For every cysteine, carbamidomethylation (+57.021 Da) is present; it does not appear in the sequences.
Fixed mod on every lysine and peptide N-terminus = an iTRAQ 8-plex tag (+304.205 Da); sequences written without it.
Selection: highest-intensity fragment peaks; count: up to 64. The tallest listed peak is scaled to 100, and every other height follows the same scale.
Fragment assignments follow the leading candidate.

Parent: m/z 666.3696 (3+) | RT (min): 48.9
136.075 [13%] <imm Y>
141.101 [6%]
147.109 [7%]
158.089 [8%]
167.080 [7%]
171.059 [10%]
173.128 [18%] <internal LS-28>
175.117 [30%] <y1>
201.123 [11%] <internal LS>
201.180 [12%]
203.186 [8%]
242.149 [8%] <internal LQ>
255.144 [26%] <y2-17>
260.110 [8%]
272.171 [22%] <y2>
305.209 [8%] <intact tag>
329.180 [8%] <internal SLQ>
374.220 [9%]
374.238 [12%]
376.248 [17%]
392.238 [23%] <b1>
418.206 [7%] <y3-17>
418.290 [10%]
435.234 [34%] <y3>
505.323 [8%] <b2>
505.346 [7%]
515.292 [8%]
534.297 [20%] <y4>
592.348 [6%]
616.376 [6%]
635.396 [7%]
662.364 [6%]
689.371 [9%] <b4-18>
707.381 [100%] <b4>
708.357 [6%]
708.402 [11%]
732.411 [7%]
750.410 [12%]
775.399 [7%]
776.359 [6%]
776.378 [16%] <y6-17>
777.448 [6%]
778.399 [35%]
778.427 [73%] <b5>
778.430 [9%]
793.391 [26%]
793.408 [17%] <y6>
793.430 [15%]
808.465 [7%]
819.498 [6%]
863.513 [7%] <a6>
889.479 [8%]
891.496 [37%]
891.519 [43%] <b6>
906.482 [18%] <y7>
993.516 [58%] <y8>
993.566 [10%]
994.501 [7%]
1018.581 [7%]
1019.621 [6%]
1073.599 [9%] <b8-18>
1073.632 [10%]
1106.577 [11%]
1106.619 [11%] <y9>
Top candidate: SLSDALISLQMVYPR - confident
Modifications: only the fixed ones
Theoretical neutral mass: 1996.0970 Da
Matched intensity: 60%
Backbone bonds with an ion: 12 of 14
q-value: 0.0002
Species: Mus musculus

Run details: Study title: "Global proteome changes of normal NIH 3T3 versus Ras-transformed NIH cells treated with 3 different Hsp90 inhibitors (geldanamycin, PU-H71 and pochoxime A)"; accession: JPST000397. Taxonomy: Mus musculus. Recorded for this sample: material: cultured fibroblast cells; time: 24 h treatment; medium: DMEM with 10% fetal bovine serum; mixed in run: normal NIH-3T3 and Ras-transformed NIH-3T3 cells treated with vehicle (DMSO), geldanamycin, PU-H71 or pochoxime A. Proteins were digested with trypsin. Data acquired on TripleTOF 5600.